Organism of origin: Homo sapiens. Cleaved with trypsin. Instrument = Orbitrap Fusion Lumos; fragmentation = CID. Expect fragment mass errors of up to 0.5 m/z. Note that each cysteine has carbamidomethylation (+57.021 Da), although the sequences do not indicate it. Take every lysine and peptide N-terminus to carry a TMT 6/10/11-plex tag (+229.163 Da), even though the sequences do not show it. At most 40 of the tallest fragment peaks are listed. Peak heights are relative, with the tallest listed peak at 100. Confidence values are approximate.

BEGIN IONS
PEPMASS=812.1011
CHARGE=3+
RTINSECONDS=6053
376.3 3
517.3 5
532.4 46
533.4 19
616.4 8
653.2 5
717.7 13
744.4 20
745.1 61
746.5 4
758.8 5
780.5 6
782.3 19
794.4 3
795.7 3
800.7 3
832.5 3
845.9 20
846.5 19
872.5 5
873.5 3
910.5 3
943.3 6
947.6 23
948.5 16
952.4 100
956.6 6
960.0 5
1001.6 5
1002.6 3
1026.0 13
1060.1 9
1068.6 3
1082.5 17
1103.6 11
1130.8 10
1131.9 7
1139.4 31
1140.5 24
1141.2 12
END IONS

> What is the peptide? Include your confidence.
#1 SSLVESDKEEQPDFLPR (confident, 99%)

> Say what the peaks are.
{"a2": 376.3, "b3": 517.3, "y4": 532.4, "y4 iso1": 533.4, "b4": 616.4, "b8++": 653.2, "b9++": 717.7, "y6": 744.4, "b10++": 782.3, "b6": 832.5, "b11++ or y12++": 845.9, "y7": 872.5, "y7 iso1": 873.5, "b7": 947.6, "b7 iso1": 948.5, "b13++": 952.4, "y8": 1001.6, "y8 iso1": 1002.6, "b15++": 1082.5, "b16++": 1130.8}

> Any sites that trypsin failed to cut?
1 skipped, after K8.

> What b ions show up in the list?
b3, b4, b6, b7, b8, b9, b10, b13, b15 and b16.

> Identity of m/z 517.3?
m/z 517.3 is due to b3, that is, the first 3 residues (SSL), charge 1+.

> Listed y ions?
y4, y6, y7 and y8.